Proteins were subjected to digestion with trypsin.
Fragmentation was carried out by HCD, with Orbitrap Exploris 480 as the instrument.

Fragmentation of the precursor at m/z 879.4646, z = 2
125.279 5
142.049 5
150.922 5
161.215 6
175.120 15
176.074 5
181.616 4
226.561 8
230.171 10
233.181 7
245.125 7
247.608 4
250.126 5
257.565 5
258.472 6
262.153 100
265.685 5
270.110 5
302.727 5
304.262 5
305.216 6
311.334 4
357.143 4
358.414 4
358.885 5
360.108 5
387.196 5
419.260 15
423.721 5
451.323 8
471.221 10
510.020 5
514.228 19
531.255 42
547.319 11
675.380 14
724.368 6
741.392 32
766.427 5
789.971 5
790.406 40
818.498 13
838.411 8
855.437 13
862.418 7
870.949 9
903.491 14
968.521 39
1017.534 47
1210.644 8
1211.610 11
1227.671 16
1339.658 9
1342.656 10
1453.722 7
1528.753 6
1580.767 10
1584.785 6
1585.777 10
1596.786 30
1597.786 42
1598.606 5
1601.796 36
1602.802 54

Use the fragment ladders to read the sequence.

The precursor, m/z 879.4646 with charge state 2+, has neutral mass 1756.915 Da.

y ions, from the C-terminus, starting at water plus a proton (19.018):
y1 175.120: +156.102 = R
y2 262.153: +87.033 = S
y? 531.255: +269.102 = an unread stretch
y? 741.392: +210.137 = tentatively L/I + P, order unknown
y? 855.437: +114.045 = N
y? 968.521: +113.084 = L/I
y? 1211.610: +243.089 = tentatively D + Q, or E + N, or G + W, order unknown
y? 1339.658: +128.048 = Q
Final y -> MH+: 418.26 = N with the terminal +304.21

b series, read from the N-terminus, beginning at a proton (1.007):
b1 419.260: +418.253 = N with the terminal +304.21
b2 547.319: +128.059 = Q
b3 675.380: +128.061 = Q
b4 790.406: +115.026 = D
b5 903.491: +113.085 = L/I
b6 1017.534: +114.043 = N
b8 1227.671: +210.137 = tentatively L/I + P, order unknown

Putting the steps together: (+304.21)-NQQDLN<gap 210.137><gap 269.102>SR. This is not a full sequence. Mass does not tell L from I, so L stands for either.

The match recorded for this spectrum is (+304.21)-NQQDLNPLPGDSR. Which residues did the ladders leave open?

The gap of 210.137 is PL, calculated 210.137.
The gap of 269.102 is PGD, calculated 269.101.
Total: 1756.903 Da calculated, 1756.915 Da from the precursor.

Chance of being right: 99%
Annotated peaks:
mz,ion
262.153,y2
1017.534,b6
531.255,y5
790.406,b4
968.521,y9
741.392,y7
514.228,y5-NH3
1227.671,b8
419.260,b1
175.120,y1
675.380,b3
903.491,b5
855.437,y8
1211.610,y11
547.319,b2
471.221,int(QDLN)
870.949,p-NH3++
1339.658,y12
1210.644,b8-NH3
838.411,y8-NH3
245.125,y2-NH3
305.216,intact tag
724.368,y7-NH3
270.110,int(PGD)
357.143,int(PGDS)